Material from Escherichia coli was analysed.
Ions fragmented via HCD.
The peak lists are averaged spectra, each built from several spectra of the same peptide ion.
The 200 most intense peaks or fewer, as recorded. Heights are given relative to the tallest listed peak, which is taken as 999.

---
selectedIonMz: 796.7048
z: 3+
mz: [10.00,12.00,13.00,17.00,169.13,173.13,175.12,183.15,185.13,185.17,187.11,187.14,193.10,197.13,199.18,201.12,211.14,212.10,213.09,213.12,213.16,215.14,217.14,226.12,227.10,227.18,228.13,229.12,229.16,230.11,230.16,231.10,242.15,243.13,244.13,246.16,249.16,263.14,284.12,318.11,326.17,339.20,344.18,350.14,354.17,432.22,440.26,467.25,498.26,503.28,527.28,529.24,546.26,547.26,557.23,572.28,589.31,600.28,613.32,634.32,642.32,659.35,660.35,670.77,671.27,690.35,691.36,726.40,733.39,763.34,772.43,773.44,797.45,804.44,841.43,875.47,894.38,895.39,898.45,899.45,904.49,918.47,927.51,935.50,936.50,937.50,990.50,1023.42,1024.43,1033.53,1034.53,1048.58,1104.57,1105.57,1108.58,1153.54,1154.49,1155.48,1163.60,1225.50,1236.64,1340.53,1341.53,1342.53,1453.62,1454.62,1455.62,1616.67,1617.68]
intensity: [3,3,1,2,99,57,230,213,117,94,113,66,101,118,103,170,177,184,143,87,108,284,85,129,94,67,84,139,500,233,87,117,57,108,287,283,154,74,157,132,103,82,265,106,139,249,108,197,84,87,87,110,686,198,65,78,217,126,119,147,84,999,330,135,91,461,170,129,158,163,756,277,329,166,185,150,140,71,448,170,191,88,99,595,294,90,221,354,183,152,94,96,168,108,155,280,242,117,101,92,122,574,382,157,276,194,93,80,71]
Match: GYELHYMEMADLYLINGEAR, probability 0.99
PTMs: none
Monoisotopic mass: 2387.0926 Da
Backbone bonds with an ion: 14 of 19
Ion assignments: 659.35: y(6)+; 772.43: y(7)+; 546.26: y(5)+; 935.50: y(8)+; 1340.53: b(11)+; 1341.53: b(11)+ M+1; 1023.42: b(8)+; 660.35: y(6)+ M+1; 936.50: y(8)+ M+1; 215.14: internal EL-CO; 246.16: y(2)+; 773.44: y(7)+ M+1; 1453.62: b(12)+; 432.22: y(4)+; 175.12: y(1)+; 547.26: y(5)+ M+1; 1454.62: b(12)+ M+1; 1024.43: b(8)+ M+1; 201.12: internal DL-CO; 763.34: b(6)+; 1342.53: b(11)+ M+2; 894.38: b(7)+; 229.12: internal DL; 670.77: b(11)++; 318.11: internal MAD; 600.28: b(5)+; 529.24: y(5)-NH3+; 243.13: internal EL; 350.14: b(3)+; 199.18: internal LI-CO; 193.10: a(2)+; 1163.60: y(10)+; 1048.58: y(9)+; 1455.62: b(12)+ M+2; 1225.50: b(10)+; 671.27: b(11)++ M+1; 937.50: y(8)+ M+2; 918.47: y(8)-NH3+; 642.32: y(6)-NH3+; 228.13: internal IN; 1616.67: b(13)+; 572.28: a(5)+; 895.39: b(7)+ M+1; 1617.68: b(13)+ M+1; 227.18: internal LI